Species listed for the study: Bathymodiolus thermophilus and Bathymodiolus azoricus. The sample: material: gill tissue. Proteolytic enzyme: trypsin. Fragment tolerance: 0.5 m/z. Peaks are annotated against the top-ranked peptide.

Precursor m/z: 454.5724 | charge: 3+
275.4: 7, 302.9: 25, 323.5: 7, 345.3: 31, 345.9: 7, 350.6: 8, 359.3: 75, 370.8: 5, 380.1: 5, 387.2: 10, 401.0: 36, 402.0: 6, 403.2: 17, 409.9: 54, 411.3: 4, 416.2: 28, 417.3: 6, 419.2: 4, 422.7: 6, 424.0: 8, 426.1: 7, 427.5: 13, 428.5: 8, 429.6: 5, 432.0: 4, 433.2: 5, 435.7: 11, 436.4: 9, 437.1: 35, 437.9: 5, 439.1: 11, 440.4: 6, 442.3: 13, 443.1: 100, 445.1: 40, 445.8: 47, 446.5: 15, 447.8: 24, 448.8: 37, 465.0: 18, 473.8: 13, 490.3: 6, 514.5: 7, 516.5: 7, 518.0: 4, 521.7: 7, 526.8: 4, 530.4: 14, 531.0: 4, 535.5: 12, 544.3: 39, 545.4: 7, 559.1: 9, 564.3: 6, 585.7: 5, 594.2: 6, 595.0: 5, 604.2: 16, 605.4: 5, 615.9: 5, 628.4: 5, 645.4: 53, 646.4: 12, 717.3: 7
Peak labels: 416.2 is y(3), 544.3 is y(4), 645.4 is y(5), 437.1 is y(7)(2+), 490.3 is b(4), 604.2 is b(5), 302.9 is b(5)(2+), 717.3 is b(6), 359.3 is b(6)(2+), 409.9 is b(7)(2+), 473.8 is b(8)(2+), 530.4 is b(9)(2+), 448.8 is prec-H2O(3+), 417.3 is y(3) isotope, 545.4 is y(4) isotope, 605.4 is b(5) isotope, 646.4 is y(5) isotope
Candidates, best first:
1) HHSQNLTQLQR (almost certain)
Molecular formula: C56H92N22O18
Calculated mass: 1360.6960 Da
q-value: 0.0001
Observed mass: 1360.695 Da
Order not shown by the fragments: H1-Q4, Q10-R11